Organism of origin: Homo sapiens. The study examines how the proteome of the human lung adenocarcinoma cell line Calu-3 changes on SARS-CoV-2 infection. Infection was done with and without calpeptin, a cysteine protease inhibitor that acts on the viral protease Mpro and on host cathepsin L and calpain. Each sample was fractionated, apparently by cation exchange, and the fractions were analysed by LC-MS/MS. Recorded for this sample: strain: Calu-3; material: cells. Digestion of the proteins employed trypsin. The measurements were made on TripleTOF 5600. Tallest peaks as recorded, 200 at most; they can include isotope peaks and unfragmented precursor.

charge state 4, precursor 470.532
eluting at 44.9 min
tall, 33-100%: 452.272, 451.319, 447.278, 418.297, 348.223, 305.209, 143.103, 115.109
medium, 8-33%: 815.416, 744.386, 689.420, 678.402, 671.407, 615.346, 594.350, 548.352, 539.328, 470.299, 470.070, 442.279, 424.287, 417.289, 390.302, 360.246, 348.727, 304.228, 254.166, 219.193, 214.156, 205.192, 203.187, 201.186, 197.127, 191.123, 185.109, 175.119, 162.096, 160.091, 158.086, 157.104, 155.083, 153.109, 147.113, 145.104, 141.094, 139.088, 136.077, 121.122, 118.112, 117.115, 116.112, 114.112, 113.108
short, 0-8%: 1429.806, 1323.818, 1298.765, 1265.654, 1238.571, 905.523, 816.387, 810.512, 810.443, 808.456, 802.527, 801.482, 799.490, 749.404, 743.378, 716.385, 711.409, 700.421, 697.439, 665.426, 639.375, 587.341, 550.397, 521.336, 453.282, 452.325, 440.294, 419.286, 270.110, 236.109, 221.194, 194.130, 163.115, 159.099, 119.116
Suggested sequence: [iTRAQ8plex]-LPSSLLGPDPRPGLR
Probability correct: 99%
PTMs: an iTRAQ 8-plex tag on the N-terminus
Molecular formula: C77[13C]7H143N24[15N]O23
Calculated monoisotopic mass: 1878.0994 Da
Backbone bonds with an ion: 7 of 14
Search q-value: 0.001
Protein match: LEM domain-containing protein 2 (LEMD2, Q8NC56)
Position in protein: 172-186
Peak annotations: tag reporter = 113.108, tag reporter = 114.112, tag reporter = 115.109, tag reporter = 116.112, tag reporter = 117.115, tag reporter = 118.112, tag reporter = 119.116, tag reporter = 121.122, y1 = 175.119, GPD internal = 270.110, y6++ = 348.223, y6++ M+1 = 348.727, a1 = 390.302, b1 = 418.297, y4 = 442.279, y11-NH3++ = 587.341, y12++ = 639.375, b4-H2O = 671.407, y6-NH3 = 678.402, b4 = 689.420, y7 = 810.443